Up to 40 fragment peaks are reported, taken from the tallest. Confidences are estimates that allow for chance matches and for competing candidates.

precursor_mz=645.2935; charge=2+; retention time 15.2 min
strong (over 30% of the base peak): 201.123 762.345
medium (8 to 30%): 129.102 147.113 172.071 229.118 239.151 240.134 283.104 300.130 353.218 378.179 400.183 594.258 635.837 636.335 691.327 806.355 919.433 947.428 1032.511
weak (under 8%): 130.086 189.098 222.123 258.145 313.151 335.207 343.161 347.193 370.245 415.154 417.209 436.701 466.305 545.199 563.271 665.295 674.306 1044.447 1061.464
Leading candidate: DLNGQPASEC[+57.0215]AK (99%)
Mods: carbamidomethylation on C10
Molecular formula: C51H84N16O21S
Calculated mass: 1288.5718 Da
Matched intensity: 59%
Cleavages seen: 8 of 11
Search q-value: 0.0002
Identified fragments:
129.10  y1-H2O
130.09  y1-NH3
147.11  y1
172.07  int(NG)
201.12  a2
229.12  b2
300.13  int(NGQ)
343.16  b3
378.18  y3
400.18  b4
436.70  y8-H2O^2
545.20  int(PASEC[+57.0215])
594.26  y5
665.30  y6
762.35  y7
947.43  y9
1044.45  y10-NH3
1061.46  y10
Further peaks fit a co-eluting peptide: QKILDQSEAEK [z=2] - y3 347.19, b3 370.25, y5 563.27, y6 691.33, y7 806.36, y8 919.43

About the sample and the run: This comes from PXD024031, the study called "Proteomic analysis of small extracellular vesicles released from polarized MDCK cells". This sample is of Canis lupus familiaris origin. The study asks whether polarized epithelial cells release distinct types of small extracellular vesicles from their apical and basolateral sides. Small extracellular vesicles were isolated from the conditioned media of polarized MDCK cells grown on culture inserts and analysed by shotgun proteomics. Digest: trypsin. Instrument used: Q Exactive.